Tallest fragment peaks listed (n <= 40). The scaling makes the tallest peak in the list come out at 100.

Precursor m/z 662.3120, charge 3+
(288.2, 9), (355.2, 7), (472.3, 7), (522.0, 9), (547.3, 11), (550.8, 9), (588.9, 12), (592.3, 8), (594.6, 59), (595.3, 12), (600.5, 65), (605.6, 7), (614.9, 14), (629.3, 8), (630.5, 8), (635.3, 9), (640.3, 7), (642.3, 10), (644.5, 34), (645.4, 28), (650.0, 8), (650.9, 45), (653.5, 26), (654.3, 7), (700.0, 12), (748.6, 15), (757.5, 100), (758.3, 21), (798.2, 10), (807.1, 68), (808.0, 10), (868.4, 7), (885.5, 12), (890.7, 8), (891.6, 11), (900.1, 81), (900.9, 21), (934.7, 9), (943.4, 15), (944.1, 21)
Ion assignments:
mz,ion
885.5,y7
642.3,y11^2+
700.0,y12^2+ +D
807.1,y14^2+ +VD
900.1,y15^2+ +W
600.5,y15^3+
943.4,y16^2+ +S
472.3,b4
550.8,b10^2+
614.9,b11^2+ +Q
868.4,y7-NH3
355.2,b3-H2O
757.5,y6 or y13^2+
Proposed peptide: VSWVDDKGNVQTNM[+15.9949]GYR (99%)
Elemental formula: C84H129N25O29S
Calculated mass: 1983.9109 Da
Precursor error: +1.7 ppm
Backbone bonds with an ion: 8 of 16
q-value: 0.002
Measured neutral mass: 1983.914 Da

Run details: Proteins were cut into peptides with trypsin. Fragmentation: CID; instrument: LTQ Orbitrap Velos. Low-resolution MS/MS; allow 0.5 m/z on fragment masses.